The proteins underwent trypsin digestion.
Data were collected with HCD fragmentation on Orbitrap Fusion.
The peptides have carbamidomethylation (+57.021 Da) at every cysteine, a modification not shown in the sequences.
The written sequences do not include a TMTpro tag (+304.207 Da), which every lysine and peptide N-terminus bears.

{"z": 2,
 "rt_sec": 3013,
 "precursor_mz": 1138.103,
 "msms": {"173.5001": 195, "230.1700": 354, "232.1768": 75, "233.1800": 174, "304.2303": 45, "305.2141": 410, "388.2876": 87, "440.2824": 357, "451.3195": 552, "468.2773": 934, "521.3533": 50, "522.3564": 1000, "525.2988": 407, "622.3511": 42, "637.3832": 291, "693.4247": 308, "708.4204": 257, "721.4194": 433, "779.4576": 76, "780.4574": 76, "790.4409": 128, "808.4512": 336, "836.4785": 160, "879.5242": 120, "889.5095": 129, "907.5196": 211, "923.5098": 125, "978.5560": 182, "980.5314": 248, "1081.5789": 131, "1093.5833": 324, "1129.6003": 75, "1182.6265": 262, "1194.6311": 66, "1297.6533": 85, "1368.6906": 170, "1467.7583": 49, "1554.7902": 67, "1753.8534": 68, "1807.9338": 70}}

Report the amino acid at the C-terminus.
Lysine, symbol K.

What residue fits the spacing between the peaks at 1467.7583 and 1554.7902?
The gap equals 87.0319 and corresponds to serine (S), which has a residue mass of 87.0320.

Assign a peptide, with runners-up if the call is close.
1. YGPVSVADTTGSGAADAK, 0.99

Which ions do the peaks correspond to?
intact tag 305.2141, a1 440.2824, y1 451.3195, b1 468.2773, y2 522.3564, b2 525.2988, b3 622.3511, y3 637.3832, a4 693.4247, y4 708.4204, b4 721.4194, y5 779.4576, a5 780.4574, b5-H2O 790.4409, b5 808.4512, y6 836.4785, a6 879.5242, b6-H2O 889.5095, b6 907.5196, y7 923.5098, b7 978.5560, y8 980.5314, y9 1081.5789, b8 1093.5833, p-NH3++ 1129.6003, y10 1182.6265, b9 1194.6311, y11 1297.6533, y12 1368.6906, y13 1467.7583, y14 1554.7902, b16 1753.8534, y17 1807.9338

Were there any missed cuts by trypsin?
No missed sites.

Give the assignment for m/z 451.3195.
m/z 451.3195 corresponds to y1, i.e. the last residue (K), charge 1+.

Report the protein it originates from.
Elongation factor 1-beta (Eef1b2, A6IPG1), residues 79 to 96.